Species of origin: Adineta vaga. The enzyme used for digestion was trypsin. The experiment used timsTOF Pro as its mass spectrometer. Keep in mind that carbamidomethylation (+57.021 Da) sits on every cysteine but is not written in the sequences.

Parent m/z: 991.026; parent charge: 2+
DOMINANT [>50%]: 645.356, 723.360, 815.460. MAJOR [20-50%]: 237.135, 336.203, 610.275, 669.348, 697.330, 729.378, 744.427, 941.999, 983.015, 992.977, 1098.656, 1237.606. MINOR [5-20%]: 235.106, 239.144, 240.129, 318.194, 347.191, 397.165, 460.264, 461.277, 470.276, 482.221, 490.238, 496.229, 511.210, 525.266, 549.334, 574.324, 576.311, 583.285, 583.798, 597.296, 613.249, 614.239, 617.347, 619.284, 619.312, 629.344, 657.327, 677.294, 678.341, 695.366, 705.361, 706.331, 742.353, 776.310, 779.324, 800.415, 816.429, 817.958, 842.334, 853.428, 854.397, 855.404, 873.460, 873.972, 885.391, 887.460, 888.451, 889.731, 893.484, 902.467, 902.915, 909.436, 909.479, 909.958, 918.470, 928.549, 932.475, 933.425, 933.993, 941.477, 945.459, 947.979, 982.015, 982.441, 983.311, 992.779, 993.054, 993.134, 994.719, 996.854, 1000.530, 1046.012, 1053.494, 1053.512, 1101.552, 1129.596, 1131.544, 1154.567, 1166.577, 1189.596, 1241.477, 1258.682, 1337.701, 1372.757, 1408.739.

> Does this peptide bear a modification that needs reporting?
The answer is no.

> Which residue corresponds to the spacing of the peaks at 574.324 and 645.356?
Here the gap is 71.032, a match for alanine (A) with its residue mass of 71.037.

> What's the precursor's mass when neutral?
Neutral mass = 2 × (m/z − 1.00728) = 1980.037 Da.

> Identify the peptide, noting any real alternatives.
VHVCNICGLLAVANLAEK 0.99

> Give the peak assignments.
723.36 b_6+; 645.36 y_6+; 815.46 y_8+; 744.43 y_7+; 336.20 b_3+; 1098.66 y_11+; 237.14 b_2+; 1237.61 b_11+; 610.28 b_5+; 982.02 p-H2O++; 928.55 y_9+; 397.17 int HVC; 1166.58 b_10+; 511.21 int HVCN; 932.48 y_17-H2O++; 705.36 b_6-H2O+; 706.33 b_6-NH3+; 1258.68 y_12+; 583.80 b_10++; 496.23 b_4+; 619.31 b_11++; 941.48 y_17++; 1053.49 b_9+; 347.19 y_3+; 574.32 y_5+; 318.19 b_3-H2O+; 695.37 b_13-H2O++

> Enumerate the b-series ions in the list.
b2, b3, b4, b5, b6, b9, b10 and b11.